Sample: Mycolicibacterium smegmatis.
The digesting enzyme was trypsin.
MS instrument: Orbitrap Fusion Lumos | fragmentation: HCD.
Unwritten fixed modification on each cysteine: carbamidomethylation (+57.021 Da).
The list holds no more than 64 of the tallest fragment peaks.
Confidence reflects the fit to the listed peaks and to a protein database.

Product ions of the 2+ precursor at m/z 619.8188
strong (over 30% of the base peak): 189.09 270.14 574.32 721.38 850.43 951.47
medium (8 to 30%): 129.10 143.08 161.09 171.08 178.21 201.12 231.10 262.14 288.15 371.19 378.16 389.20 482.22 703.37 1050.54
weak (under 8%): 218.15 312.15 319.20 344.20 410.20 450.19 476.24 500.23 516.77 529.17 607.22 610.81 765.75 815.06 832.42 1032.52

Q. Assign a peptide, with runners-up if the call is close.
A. STVTEFPSATAK
Conf.: almost certain

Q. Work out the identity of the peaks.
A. {"y1-H2O": 129.10, "a2": 161.09, "b2-H2O": 171.08, "b2": 189.09, "y2-NH3": 201.12, "y2": 218.15, "internal TE": 231.10, "b3-H2O": 270.14, "b3": 288.15, "y3": 319.20, "b4-H2O": 371.19, "internal TEF": 378.16, "b4": 389.20, "y9²⁺": 476.24, "b5-H2O": 500.23, "y10-H2O²⁺": 516.77, "y6": 574.32, "prec-H2O²⁺": 610.81, "y7-H2O": 703.37, "y7": 721.38, "y8-H2O": 832.42, "y8": 850.43, "y9": 951.47, "y10": 1050.54}

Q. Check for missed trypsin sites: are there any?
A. No missed cleavages.